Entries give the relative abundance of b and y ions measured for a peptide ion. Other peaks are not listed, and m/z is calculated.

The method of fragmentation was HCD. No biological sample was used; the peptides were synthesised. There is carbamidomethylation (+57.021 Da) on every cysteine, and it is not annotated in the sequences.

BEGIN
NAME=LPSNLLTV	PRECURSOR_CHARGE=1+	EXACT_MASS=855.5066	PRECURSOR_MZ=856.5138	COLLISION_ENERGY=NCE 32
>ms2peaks
211.144|10.00 = b2+
219.134|3.00 = y2+
298.176|5.00 = b3+
412.219|100.00 = b4+
525.303|89.01 = b5+
638.387|21.00 = b6+
739.435|8.00 = b7+
743.430|8.00 = y7+
END

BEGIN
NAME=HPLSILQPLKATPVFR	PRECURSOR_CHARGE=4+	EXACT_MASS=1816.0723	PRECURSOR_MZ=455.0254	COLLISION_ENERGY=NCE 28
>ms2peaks
175.119|2.00 = y1+
235.119|10.00 = b2+
259.658|9.00 = y4++
322.187|9.00 = y2+
331.205|7.00 = b6++
343.547|7.00 = y9+++
348.203|2.00 = b3+
395.235|1.00 = b7++
409.748|14.00 = y7++
421.256|5.00 = y3+
435.235|10.00 = b4+
466.290|6.00 = y8++
514.816|100.00 = y9++
518.309|21.00 = y4+
548.319|48.00 = b5+
578.846|4.00 = y10++
599.869|2.00 = b11++
619.356|9.00 = y5+
635.388|4.00 = y11++
650.393|3.00 = b12++
661.403|25.00 = b6+
690.393|16.00 = y6+
789.462|3.00 = b7+
818.488|10.00 = y7+
931.572|2.00 = y8+
END

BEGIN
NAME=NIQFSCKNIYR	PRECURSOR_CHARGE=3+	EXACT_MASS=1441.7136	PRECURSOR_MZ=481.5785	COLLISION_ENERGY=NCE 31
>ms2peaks
175.119|39.99 = y1+
228.134|31.42 = b2+
338.182|51.42 = y2+
347.206|11.43 = y5++
356.193|14.28 = b3+
427.221|31.42 = y6++
451.266|45.70 = y3+
470.737|54.30 = y7++
544.271|100.00 = y8++
565.309|100.00 = y4+
590.293|14.28 = b5+
608.301|42.85 = y9++
664.843|14.28 = y10++
693.404|42.85 = y5+
853.435|31.42 = y6+
940.467|94.29 = y7+
1087.535|20.00 = y8+
END

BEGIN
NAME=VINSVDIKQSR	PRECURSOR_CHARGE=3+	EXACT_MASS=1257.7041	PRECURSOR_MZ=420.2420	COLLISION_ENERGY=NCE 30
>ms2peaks
175.119|10.00 = y1+
213.160|18.01 = b2+
259.656|5.00 = y4++
262.151|11.00 = y2+
316.198|25.00 = y5++
327.203|1.00 = b3+
373.711|14.00 = y6++
390.210|37.01 = y3+
414.235|2.00 = b4+
423.246|21.00 = y7++
466.762|38.99 = y8++
518.305|54.00 = y4+
523.783|83.01 = y9++
580.325|20.00 = y10++
631.389|39.99 = y5+
746.416|100.00 = y6+
845.484|31.01 = y7+
932.516|23.00 = y8+
1046.559|2.00 = y9+
END

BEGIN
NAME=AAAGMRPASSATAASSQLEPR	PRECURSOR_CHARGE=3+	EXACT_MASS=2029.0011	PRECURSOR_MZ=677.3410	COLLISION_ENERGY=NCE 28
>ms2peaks
143.081|17.24 = b2+
175.119|10.35 = y1+
214.119|6.90 = b3+
272.172|86.23 = y2+
401.214|24.13 = y3+
450.721|6.90 = b10++
486.240|13.79 = b11++
514.298|27.59 = y4+
536.764|37.94 = b12++
558.282|13.79 = b6+
572.282|31.03 = b13++
607.801|24.13 = b14++
642.357|24.13 = y5+
651.317|10.35 = b15++
726.372|6.90 = b8+
729.389|48.27 = y6+
813.404|10.35 = b9+
815.404|13.79 = b18++
816.421|100.00 = y7+
880.441|3.45 = y17++
887.458|75.88 = y8+
900.436|17.24 = b10+
908.952|13.79 = y18++
944.471|24.13 = y19++
958.495|27.59 = y9+
971.473|34.47 = b11+
1059.543|13.79 = y10+
1072.520|13.79 = b12+
1143.557|17.24 = b13+
1214.595|13.79 = b14+
END

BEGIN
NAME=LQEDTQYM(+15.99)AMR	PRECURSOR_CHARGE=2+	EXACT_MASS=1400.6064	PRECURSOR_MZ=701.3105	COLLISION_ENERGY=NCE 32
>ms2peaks
175.119|20.00 = y1+
242.150|87.99 = b2+
306.159|12.00 = y2+
371.193|11.00 = b3+
377.197|24.00 = y3+
486.219|4.00 = b4+
524.232|21.00 = y4+
587.267|2.00 = b5+
644.768|1.00 = y10++
687.295|37.99 = y5+
715.326|1.00 = b6+
815.354|18.01 = y6+
916.402|26.00 = y7+
1031.428|30.00 = y8+
1096.462|100.00 = b9+
1160.471|70.02 = y9+
1288.530|3.00 = y10+
END

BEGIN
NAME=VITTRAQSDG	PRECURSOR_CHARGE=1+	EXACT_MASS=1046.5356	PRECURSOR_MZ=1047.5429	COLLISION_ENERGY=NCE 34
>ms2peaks
213.160|10.00 = b2+
314.207|9.00 = b3+
571.356|22.00 = b5+
633.295|6.00 = y6+
642.393|8.00 = b6+
770.452|5.00 = b7+
972.511|100.00 = b9+
END

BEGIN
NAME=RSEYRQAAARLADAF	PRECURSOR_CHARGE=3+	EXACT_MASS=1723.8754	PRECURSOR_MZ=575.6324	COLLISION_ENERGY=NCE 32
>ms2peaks
166.086|66.68 = y1+
237.123|20.01 = y2+
346.677|60.03 = b5++
373.183|73.34 = b3+
410.707|13.33 = b6++
481.744|6.67 = b8++
517.262|6.67 = b9++
536.246|13.33 = b4+
676.857|100.00 = y12++
763.410|13.33 = y7+
784.894|26.66 = y14++
834.447|20.01 = y8+
905.484|13.33 = y9+
1033.542|20.01 = y10+
END